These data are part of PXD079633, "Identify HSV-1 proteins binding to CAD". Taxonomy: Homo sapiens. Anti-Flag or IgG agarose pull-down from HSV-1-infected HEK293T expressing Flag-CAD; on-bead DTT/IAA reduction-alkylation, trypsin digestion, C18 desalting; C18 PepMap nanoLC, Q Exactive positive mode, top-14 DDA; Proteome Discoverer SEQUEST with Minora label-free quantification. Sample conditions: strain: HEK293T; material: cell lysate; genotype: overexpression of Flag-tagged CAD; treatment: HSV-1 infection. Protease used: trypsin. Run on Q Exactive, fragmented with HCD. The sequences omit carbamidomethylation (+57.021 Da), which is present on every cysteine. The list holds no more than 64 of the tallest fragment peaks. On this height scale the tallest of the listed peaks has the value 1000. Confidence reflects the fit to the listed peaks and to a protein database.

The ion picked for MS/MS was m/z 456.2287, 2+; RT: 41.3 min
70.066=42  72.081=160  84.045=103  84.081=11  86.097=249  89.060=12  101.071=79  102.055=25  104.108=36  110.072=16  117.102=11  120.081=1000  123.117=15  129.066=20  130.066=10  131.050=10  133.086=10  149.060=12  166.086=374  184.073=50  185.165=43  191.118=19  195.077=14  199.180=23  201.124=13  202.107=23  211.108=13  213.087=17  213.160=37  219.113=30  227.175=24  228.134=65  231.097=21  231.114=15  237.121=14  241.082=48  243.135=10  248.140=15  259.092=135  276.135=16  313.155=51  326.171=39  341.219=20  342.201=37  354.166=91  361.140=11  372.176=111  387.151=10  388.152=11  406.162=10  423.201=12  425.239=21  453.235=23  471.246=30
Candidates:
1) EEIVQFF: highly likely, 95%
Mass error: -0.9 ppm
Explained intensity: 83%
Observed mass: 910.443 Da
Termini: one end was not made by the enzyme
Order not shown by the fragments: none
Explained peaks:
Imm-V	72.081
Imm-E-H2O	84.045
Imm-L/I	86.097
Imm-Q	101.071
a1	102.055
Imm-F	120.081
y1	166.086
int(IV-CO)	185.165
int(IV)	213.160
int(VQ)	228.134
a2	231.097
b2-H2O	241.082
int(EI)	243.135
int(QF-CO)	248.140
b2	259.092
int(QF)	276.135
y2	313.155
int(IVQ)	341.219
int(EIV)	342.201
b3-H2O	354.166
b3	372.176
y3-H2O	423.201
b4-H2O	453.235
b4	471.246